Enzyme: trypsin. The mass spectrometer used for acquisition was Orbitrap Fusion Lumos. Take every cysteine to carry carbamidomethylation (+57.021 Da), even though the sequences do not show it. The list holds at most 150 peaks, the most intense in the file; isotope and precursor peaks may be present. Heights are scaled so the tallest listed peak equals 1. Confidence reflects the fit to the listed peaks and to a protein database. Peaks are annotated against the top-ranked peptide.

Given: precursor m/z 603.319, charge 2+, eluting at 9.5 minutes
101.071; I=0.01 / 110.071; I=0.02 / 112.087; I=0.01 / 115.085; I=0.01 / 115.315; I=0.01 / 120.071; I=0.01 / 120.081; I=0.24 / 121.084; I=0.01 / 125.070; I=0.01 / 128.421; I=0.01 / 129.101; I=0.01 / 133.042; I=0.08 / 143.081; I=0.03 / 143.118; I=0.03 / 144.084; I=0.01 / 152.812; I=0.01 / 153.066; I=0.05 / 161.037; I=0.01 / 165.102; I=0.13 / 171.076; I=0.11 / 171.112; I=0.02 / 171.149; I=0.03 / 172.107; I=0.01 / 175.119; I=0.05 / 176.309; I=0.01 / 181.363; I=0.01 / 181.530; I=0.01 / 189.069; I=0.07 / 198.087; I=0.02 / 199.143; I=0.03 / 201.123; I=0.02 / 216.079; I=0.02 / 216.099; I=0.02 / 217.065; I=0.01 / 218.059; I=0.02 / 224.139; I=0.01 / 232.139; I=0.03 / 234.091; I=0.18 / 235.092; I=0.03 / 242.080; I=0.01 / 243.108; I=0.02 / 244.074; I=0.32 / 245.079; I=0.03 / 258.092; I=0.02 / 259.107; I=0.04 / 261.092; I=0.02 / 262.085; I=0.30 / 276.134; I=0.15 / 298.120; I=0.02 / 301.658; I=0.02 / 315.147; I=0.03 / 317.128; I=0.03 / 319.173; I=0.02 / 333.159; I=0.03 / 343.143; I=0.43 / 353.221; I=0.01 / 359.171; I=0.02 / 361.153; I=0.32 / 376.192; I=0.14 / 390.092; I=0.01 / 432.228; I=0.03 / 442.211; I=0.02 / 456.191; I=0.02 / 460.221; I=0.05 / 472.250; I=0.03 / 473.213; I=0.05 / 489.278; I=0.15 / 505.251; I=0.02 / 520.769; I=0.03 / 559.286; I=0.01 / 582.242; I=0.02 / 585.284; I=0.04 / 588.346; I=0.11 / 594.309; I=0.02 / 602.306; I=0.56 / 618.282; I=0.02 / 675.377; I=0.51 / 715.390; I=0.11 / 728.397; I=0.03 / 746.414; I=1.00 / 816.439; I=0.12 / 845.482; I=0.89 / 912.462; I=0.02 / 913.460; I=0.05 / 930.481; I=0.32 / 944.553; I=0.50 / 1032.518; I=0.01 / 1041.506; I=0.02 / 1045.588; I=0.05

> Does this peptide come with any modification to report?
No modifications to list.

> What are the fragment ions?
- y1, 175.119
- y2, 232.139
- y3, 319.173
- y4, 376.192
- y5, 489.278
- y6, 588.346
- y7, 675.377
- y8, 746.414
- y9, 845.482
- y10, 944.553
- y11, 1045.588
- b2, 262.085
- b3, 361.153
- b4, 460.221
- y4-17, 359.171
- y5-17, 472.250
- y8-18, 728.397
- b2-18, 244.074
- b3-18, 343.143
- b4-18, 442.211
- a1, 133.042
- a2, 234.091
- a3, 333.159
- a4, 432.228
- parent-18(2+), 594.309
- internal VA-28, 143.118
- internal VA, 171.112
- internal VV-28, 171.149
- internal VV, 199.143
- internal TV, 201.123
- Imm-R-17, 112.087
- a2+i, 235.092
- b2-18+i, 245.079

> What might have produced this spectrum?
CTVVASVLGSGR, very strong
Probable second peptide in the scan: FQNTIPCLGR [z=2] - b2 276.134, y4 505.251, y5 602.306, y6 715.390, y7 816.439, y8 930.481